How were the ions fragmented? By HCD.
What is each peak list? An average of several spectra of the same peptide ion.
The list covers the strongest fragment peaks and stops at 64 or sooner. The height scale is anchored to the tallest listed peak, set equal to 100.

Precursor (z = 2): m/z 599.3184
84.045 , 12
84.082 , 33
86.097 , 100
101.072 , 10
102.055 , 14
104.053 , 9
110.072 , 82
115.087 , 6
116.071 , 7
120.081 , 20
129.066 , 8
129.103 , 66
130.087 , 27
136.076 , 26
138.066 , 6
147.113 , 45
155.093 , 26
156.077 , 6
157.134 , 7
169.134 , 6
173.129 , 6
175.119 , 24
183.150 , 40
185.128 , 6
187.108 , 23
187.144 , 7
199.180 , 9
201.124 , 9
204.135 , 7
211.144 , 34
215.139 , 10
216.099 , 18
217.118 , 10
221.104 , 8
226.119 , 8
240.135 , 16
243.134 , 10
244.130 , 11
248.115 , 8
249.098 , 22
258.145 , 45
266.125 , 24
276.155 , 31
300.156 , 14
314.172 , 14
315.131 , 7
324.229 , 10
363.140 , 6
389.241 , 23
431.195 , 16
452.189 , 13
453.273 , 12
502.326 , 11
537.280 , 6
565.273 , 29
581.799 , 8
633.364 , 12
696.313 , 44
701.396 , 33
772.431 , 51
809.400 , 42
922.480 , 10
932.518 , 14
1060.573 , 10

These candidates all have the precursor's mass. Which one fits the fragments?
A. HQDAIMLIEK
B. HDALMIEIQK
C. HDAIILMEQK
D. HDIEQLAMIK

Answer: A
A count of matched b and y ions gives 13 for A, 2 for B, 2 for C and 2 for D.

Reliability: almost certain, 99%
Peak annotations: imm(E-H2O) at 84.045; imm(K-NH3) at 84.082; imm(L/I) at 86.097; imm(Q) at 101.072; imm(E) at 102.055; imm(M) at 104.053; imm(H) at 110.072; y1-H2O at 129.103; y1-NH3 at 130.087; y1 at 147.113; internal-AI-CO at 157.134; internal-AI at 185.128; internal-IE-CO at 215.139; internal-IE at 243.134; b2-H2O at 248.115; b2-NH3 at 249.098; y2-H2O at 258.145; b2 at 266.125; y2 at 276.155; internal-DAI at 300.156; internal-QDA at 315.131; b3-H2O at 363.140; y3 at 389.241; internal-DAIM at 431.195; b4 at 452.189; y4 at 502.326; a5 at 537.280; b5 at 565.273; y5 at 633.364; b6 at 696.313; b7 at 809.400; b8 at 922.480; y8 at 932.518; y9 at 1060.573